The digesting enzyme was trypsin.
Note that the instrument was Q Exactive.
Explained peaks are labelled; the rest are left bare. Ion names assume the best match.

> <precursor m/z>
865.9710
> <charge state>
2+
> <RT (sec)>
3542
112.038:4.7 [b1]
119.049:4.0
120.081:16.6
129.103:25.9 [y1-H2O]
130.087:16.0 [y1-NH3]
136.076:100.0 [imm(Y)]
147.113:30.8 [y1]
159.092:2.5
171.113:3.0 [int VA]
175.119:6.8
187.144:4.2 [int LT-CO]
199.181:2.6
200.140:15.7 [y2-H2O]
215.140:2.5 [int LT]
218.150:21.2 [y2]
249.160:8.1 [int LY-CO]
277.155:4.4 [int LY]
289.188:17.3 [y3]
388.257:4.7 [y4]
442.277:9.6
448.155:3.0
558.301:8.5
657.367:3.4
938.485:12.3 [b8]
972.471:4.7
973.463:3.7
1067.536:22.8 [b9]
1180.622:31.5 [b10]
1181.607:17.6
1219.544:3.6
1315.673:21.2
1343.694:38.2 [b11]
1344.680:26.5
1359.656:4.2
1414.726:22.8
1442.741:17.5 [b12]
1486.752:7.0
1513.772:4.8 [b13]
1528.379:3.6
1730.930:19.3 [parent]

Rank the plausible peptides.
[Gln->pyro-Glu]-QLTVLREDELYVAAK
Estimated confidence: very strong